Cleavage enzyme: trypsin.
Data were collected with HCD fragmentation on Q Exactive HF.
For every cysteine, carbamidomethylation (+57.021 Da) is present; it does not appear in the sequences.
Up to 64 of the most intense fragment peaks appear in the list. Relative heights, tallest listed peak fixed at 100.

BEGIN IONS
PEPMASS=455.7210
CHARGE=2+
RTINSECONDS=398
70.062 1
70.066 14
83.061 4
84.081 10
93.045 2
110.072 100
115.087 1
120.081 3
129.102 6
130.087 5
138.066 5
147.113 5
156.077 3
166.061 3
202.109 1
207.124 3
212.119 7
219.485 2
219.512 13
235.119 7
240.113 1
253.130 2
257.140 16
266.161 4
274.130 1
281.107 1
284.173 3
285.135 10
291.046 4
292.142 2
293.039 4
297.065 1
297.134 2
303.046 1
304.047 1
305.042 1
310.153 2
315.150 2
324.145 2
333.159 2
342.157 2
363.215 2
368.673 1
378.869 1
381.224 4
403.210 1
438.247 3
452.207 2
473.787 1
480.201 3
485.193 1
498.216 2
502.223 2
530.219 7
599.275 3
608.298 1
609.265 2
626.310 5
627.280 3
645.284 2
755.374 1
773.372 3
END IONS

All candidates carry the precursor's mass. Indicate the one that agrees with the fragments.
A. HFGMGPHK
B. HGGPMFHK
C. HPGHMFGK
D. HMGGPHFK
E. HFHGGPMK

A, HFGMGPHK. b and y ions matched to peaks: 10 for A, 5 for B, 5 for C, 3 for D and 5 for E.

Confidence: secure, 99%
Assigned peaks: 147.11 [y1+] | 284.17 [y2+] | 381.22 [y3+] | 438.25 [y4+] | 626.31 [y6+] | 773.37 [y7+] | 285.14 [b2+] | 342.16 [b3+] | 530.22 [b5+] | 627.28 [b6+] | 129.10 [y1-H2O+] | 130.09 [y1-NH3+] | 266.16 [y2-H2O+] | 363.22 [y3-H2O+] | 324.15 [b3-H2O+] | 609.27 [b6-H2O+] | 257.14 [a2+] | 502.22 [a5+] | 599.28 [a6+] | 207.12 [internal PH-CO] | 235.12 [internal PH] | 292.14 [internal GPH] | 70.07 [immonium P] | 84.08 [immonium K-NH3] | 110.07 [immonium H] | 120.08 [immonium F]